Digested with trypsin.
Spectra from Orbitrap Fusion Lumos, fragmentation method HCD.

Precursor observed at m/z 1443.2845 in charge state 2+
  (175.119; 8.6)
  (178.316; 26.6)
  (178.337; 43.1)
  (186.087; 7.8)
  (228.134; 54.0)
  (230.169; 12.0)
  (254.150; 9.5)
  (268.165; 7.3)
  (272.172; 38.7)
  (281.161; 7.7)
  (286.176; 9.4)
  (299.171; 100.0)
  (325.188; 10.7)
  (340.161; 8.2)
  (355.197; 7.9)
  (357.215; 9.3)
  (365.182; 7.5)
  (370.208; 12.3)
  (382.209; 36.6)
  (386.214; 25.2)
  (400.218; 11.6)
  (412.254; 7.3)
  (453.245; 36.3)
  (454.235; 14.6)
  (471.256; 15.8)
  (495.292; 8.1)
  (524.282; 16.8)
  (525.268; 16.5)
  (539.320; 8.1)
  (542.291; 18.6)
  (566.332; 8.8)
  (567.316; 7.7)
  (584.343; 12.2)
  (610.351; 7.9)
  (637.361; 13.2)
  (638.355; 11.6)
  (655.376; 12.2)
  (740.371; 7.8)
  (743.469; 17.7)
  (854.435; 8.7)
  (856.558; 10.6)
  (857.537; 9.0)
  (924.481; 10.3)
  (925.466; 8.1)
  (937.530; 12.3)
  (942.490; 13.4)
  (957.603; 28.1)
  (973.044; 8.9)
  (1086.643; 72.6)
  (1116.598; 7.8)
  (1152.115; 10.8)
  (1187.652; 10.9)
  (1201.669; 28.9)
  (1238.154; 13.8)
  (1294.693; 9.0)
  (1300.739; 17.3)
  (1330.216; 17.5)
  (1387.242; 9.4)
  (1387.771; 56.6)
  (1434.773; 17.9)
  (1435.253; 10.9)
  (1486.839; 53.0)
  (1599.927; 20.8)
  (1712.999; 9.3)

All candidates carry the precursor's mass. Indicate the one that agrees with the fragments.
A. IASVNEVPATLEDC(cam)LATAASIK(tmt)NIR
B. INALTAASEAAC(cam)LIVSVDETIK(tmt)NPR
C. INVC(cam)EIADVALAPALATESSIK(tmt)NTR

Choice B (INALTAASEAAC(cam)LIVSVDETIK(tmt)NPR).

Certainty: very strong
Labelled peaks:
  175.12 y1
  186.09 internal NA
  228.13 b2
  230.17 cleaved tag
  268.17 internal ALT-H2O
  272.17 y2
  281.16 b3-H2O
  286.18 internal ALT
  299.17 b3
  357.22 internal ALTA
  386.21 y3
  400.22 internal NALT
  412.25 b4
  495.29 b5-H2O
  566.33 b6-H2O
  567.32 b6-NH3
  584.34 b6
  637.36 b7-H2O
  638.36 b7-NH3
  655.38 b7
  743.47 y4
  856.56 y5
  924.48 b10-H2O
  925.47 b10-NH3
  942.49 b10
  957.60 y6
  1086.64 y7
  1201.67 y8
  1300.74 y9
  1387.77 y10
  1434.77 parent-NH3++
  1486.84 y11
  1599.93 y12
  1713.00 y13